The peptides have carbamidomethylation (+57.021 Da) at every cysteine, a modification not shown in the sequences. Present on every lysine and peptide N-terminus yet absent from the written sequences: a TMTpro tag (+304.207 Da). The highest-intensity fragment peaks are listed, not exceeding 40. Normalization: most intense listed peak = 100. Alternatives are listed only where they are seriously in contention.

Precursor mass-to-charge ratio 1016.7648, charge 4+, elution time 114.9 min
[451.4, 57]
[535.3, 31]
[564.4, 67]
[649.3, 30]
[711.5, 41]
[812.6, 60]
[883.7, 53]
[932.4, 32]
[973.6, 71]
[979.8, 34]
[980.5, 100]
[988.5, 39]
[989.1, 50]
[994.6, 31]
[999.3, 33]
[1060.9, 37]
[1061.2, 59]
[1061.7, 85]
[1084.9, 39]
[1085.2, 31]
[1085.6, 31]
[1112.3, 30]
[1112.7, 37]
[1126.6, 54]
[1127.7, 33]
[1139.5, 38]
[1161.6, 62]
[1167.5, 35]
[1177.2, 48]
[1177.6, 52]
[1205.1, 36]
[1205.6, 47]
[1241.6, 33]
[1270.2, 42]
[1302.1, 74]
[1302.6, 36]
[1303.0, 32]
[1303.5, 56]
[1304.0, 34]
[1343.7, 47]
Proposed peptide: DDNPN[Deamidated]LPPLVRPEVDVMCTAFHDNEATFLK [0.25]; or DDNPNLPPLVR[Deamidated]PEVDVMCTAFHDNEATFLK [0.15]; or DDNPNLPPLVRPEVDVMCTAFHDNEATFLK as its M+1 isotope [0.10]
Measured neutral mass: 4063.030 Da
Peak annotations, assuming the first:
- y2, 564.4
- y4, 812.6
- y1, 451.4
- y7, 1126.6
- y5, 883.7
- y28³⁺, 1177.6
- b15²⁺, 989.1
- b21²⁺, 1343.7
- b20²⁺, 1270.2
- y3, 711.5
- y27³⁺, 1139.5
- y8, 1241.6
- y7+i, 1127.7
- b2, 535.3
- b3, 649.3

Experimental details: Sample: Macaca mulatta. Conditions of this sample: run type: fraction series; material: seminal fluid; mixed conditions: pre-THC, moderate THC, heavy THC and post-discontinuation samples plus pooled reference. The proteins had been digested by trypsin. MS instrument: Orbitrap Fusion. MS2 resolution: low (0.5 m/z tolerance).